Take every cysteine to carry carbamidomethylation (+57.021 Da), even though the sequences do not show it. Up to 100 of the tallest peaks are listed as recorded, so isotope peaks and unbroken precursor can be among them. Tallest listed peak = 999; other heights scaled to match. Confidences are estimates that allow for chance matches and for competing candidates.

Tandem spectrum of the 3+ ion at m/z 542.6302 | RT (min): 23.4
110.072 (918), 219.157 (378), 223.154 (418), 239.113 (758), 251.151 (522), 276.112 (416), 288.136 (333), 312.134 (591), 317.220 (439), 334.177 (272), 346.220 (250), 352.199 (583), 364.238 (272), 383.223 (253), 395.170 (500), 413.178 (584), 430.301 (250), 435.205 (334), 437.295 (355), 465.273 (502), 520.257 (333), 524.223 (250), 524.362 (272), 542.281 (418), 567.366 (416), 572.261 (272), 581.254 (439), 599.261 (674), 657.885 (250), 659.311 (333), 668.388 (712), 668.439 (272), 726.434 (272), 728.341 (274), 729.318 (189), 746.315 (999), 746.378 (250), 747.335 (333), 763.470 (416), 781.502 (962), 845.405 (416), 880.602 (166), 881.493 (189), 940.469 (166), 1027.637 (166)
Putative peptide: SSHTWFVLTHLLGK (confidence 99%)
Monoisotopic mass: 1624.8726 Da | Precursor error: -2.3 ppm | Intensity explained: 64% | Bonds covered: 8 of 13 | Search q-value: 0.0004
Peak identities: 317.220: y3; 430.301: y4; 567.366: y5; 781.502: y7; 1027.637: y9; 657.885: y11^2+; 312.134: b3; 413.178: b4; 599.261: b5; 746.315: b6; 845.405: b7; 763.470: y7-H2O; 395.170: b4-H2O; 581.254: b5-H2O; 940.469: b8-H2O; 223.154: int. HL-CO; 239.113: int. HT; 251.151: int. HL; 288.136: int. TW; 352.199: int. LTH; 364.238: int. HLL; 435.205: int. TWF; 572.261: int. HTWF; 110.072: H immonium

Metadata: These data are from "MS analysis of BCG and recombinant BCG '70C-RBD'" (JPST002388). The study checks expression of a recombinant fusion protein (MPB70 C-terminal region with the SARS-CoV-2 spike receptor-binding domain) in Mycobacterium bovis BCG. Culture filtrate and cell lysate of parental BCG and recombinant BCG 70C-RBD were separated by SDS-PAGE, and bands near 40 and 60 kDa were analysed by LC-MS/MS. The digesting enzyme was trypsin. Analysis was carried out on TripleTOF 5600.